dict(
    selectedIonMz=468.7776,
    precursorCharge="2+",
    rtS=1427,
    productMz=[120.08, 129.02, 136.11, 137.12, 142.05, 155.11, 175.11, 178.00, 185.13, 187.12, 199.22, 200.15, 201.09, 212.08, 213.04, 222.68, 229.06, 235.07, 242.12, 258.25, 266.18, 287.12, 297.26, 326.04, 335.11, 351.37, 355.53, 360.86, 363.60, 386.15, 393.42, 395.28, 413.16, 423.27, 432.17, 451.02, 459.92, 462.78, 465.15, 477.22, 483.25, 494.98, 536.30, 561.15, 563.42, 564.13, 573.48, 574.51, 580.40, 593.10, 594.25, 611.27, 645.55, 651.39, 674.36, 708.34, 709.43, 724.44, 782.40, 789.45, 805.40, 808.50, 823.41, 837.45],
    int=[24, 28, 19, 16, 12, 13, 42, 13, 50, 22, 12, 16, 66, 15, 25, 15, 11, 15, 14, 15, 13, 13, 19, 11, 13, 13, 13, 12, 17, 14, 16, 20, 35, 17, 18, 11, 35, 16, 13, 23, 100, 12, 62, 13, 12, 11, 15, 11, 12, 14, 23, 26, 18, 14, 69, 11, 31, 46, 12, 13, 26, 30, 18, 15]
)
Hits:
#1 VLIQPSNR(+10) (confidence 99%)
Monoisotopic mass: 935.5428 Da
Precursor mass error: -2.3 ppm
Matched intensity: 25%
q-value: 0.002
Observed mass: 935.541 Da
Fragment assignments: 185.13 y1 or a2, 213.04 b2, 242.12 y4^2, 386.15 y3, 459.92 parent-18^2, 483.25 y4, 594.25 y5-17, 611.27 y5, 724.44 y6, 837.45 y7

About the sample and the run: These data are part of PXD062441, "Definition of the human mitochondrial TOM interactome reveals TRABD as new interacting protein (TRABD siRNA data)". organism=Homo sapiens. Sample details: strain: HEK293 Flp-In T-REx; material: whole cell lysate; medium: SILAC DMEM high glucose with 10% dialyzed FBS; time: 72 h after siRNA transfection; silac mix: TRABD siRNA versus non-targeting siRNA. Digestion enzyme: trypsin. Instrument used: Orbitrap Ascend. Fragmentation used: HCD. Expect fragment mass errors of up to 0.5 m/z.